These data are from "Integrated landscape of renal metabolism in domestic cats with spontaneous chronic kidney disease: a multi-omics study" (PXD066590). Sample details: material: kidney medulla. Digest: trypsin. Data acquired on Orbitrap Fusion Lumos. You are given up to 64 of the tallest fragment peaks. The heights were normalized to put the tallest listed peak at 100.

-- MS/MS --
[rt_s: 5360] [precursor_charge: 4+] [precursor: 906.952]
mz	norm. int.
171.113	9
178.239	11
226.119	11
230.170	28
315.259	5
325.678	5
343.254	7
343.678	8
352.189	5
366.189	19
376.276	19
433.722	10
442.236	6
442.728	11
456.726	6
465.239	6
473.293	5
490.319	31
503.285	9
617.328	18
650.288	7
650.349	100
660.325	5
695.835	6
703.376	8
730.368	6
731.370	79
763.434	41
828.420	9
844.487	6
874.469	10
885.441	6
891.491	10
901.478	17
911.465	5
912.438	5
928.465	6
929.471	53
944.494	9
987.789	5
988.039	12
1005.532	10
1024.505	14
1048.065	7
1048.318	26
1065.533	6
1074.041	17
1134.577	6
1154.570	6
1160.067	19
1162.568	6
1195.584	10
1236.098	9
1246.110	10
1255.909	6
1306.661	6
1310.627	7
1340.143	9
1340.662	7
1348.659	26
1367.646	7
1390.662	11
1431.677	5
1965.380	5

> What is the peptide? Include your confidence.
(tmt)-LC(cam)NNPTPQFGGK(tmt)DC(cam)VGDATENQIC(cam)NK(tmt) (firm, 99%)

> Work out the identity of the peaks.
| m/z | ion |
|---|---|
| 226.12 | int PQ |
| 230.17 | whole tag |
| 315.26 | a1 |
| 325.68 | y3++ |
| 343.25 | b1 |
| 376.28 | y1 |
| 473.29 | y2-NH3 |
| 490.32 | y2 |
| 503.29 | b2 |
| 617.33 | b3 |
| 650.35 | y3 |
| 703.38 | a4 |
| 731.37 | b4 |
| 763.43 | y4 |
| 828.42 | b5 |
| 844.49 | int PQFGGK(tmt) |
| 874.47 | y5-NH3 |
| 891.49 | y5 |
| 901.48 | a6 |
| 911.47 | b6-H2O |
| 912.44 | b6-NH3 |
| 929.47 | b6 |
| 944.49 | b13++ |
| 1005.53 | y6 |
| 1024.51 | b14++ |
| 1065.53 | b15-NH3++ |
| 1074.04 | b15++ |
| 1134.58 | y7 |
| 1160.07 | b17++ |
| 1162.57 | y17++ |
| 1195.58 | b18++ |
| 1236.10 | y18++ |
| 1246.11 | b19++ |
| 1306.66 | y9 |
| 1310.63 | b20++ |
| 1340.14 | y20-NH3++ |
| 1340.66 | b10-H2O |
| 1348.66 | y20++ |
| 1367.65 | b21++ |
| 1390.66 | y21-NH3++ |
| 1431.68 | b22++ |

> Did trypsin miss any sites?
1 missed, following K12.

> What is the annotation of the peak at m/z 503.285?
You are looking at b2 at m/z 503.285, which corresponds to the first 2 residues (LC), charge 1+.

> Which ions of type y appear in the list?
y1, y2, y3, y4, y5, y6, y7, y9, y17, y18 and y20.